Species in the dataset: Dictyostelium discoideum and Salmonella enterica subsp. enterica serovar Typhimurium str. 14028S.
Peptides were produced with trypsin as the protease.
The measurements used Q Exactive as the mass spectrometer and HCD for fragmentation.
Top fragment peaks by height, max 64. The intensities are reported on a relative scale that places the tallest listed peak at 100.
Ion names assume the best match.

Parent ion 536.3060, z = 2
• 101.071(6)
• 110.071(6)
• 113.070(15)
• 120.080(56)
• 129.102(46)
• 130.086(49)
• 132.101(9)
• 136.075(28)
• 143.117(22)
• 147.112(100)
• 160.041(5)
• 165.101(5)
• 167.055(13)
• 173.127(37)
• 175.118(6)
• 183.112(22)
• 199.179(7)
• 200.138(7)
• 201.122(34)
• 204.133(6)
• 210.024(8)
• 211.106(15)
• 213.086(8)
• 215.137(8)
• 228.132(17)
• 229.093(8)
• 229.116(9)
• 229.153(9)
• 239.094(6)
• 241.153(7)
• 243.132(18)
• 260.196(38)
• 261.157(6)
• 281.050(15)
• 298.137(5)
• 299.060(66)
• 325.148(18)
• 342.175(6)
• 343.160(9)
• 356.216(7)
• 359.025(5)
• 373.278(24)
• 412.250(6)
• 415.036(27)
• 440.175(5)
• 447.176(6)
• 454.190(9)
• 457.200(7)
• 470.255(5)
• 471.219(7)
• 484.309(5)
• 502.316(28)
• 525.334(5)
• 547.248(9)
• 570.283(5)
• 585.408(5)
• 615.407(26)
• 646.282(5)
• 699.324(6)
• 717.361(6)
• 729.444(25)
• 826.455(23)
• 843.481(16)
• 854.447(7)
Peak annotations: 147.112 [y1]; 260.196 [y2]; 373.278 [y3]; 502.316 [y4]; 615.407 [y5]; 729.444 [y6]; 843.481 [y7]; 229.116 [b2]; 343.160 [b3]; 457.200 [b4]; 570.283 [b5]; 699.324 [b6]; 129.102 [y1-H2O]; 130.086 [y1-NH3]; 484.309 [y4-H2O]; 356.216 [y6-H2O++]; 826.455 [y7-NH3]; 211.106 [b2-H2O]; 325.148 [b3-H2O]; 440.175 [b4-NH3]; 201.122 [a2]; 200.138 [int(LN-CO)]; 215.137 [int(LE-CO)]; 228.132 [int(LN)]; 229.093 [int(NN)]; 243.132 [int(LE)]; 342.175 [int(LNN)]; 470.255 [int(NLEL)]; 471.219 [int(NNLE)]
Leading candidate: (+27.99)-SLNNLELIK
How sure: high
Next best: S(+27.99)LNNLELIK (very low)
The peaks do not settle the modification site.
Elemental formula: C47H82N12O16; Calculated monoisotopic mass: 1070.5972 Da; Mass error: +0.3 ppm; Explained intensity: 55%; Backbone bonds with an ion: 7 of 8; From protein: Major vault protein beta (mvpB, P54659); Location: 761-769; Order not fixed by the main ion series: S1-L2